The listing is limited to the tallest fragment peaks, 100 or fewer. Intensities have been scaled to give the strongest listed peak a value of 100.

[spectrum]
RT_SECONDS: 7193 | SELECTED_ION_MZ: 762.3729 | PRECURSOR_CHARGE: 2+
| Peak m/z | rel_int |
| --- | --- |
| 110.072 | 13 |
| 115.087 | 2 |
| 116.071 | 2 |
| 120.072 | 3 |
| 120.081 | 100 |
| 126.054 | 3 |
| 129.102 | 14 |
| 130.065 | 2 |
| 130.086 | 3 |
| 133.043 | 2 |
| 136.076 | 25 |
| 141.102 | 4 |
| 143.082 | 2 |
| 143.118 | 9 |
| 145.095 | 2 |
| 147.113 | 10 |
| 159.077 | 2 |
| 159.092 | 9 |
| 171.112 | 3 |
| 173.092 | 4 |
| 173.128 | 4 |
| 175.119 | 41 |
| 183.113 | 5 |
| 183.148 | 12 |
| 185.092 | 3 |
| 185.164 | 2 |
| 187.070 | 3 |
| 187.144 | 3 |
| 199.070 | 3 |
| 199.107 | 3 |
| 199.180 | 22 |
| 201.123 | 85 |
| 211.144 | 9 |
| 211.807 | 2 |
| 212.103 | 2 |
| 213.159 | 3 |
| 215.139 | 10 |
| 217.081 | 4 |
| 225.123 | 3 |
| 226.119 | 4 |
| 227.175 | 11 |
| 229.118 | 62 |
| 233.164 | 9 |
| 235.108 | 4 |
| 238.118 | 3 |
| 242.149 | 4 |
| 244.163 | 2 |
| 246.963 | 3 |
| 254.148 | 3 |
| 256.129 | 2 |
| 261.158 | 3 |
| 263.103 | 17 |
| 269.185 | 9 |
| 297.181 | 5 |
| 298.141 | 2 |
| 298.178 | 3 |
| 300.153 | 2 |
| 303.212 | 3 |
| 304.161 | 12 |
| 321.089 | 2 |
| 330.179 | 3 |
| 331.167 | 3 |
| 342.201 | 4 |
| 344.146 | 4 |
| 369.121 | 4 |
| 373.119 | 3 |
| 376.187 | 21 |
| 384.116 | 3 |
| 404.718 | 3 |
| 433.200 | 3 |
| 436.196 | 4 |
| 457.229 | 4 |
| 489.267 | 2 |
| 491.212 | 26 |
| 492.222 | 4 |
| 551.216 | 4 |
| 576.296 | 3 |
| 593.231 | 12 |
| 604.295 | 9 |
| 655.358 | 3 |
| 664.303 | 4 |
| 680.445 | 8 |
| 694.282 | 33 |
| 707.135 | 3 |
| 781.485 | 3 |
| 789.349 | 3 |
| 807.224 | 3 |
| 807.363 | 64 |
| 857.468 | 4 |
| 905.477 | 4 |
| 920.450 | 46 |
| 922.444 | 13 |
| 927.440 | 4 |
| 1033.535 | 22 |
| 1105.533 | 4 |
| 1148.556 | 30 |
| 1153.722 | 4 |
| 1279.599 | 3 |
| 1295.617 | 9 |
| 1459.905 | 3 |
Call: DLFDLILTC[+57.0215]EER, very high
PTMs: carbamidomethylation on C9; Theoretical neutral mass: 1522.7337 Da; Precursor mass error: -1.6 ppm; Explained intensity: 67%; Cleavages seen: 10 of 11; Protein: RNA polymerase II subunit A C-terminal domain phosphatase SSU72 (SSU72, Q9NP77); Residues: 103-114; Organism: Homo sapiens; Stretches of unproven order: D1-L2
Matched peaks:
120.081 → imm. F
201.123 → a2
807.363 → y6
229.118 → b2
920.450 → y7
175.119 → y1
694.282 → y5
1148.556 → y9
491.212 → b4
1033.535 → y8
199.180 → internal-LI-CO
376.187 → b3
263.103 → internal-FD
304.161 → y2
593.231 → y4
227.175 → internal-LI
215.139 → internal-LT
1295.617 → y10
604.295 → b5
233.164 → internal-LF-CO
235.108 → internal-FD-CO
342.201 → internal-DLI
261.158 → internal-LF
789.349 → y6-H2O
433.200 → y3
187.144 → internal-LT-CO
489.267 → internal-LFDL
133.043 → imm. C(cam)

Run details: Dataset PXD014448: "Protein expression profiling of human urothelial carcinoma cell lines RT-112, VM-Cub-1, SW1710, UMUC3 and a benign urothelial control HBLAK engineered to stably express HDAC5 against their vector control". The material is from Homo sapiens. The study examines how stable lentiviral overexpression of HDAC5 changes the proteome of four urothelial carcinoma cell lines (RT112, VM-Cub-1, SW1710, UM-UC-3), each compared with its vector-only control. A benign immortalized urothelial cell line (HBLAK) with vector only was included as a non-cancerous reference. Recorded for this sample: strain: SW1710; material: cultured cells; genotype: empty vector control; health: urothelial carcinoma; medium: DMEM GlutaMAX with 10% fetal calf serum. The proteins were cleaved with trypsin. These are HCD spectra acquired on Q Exactive.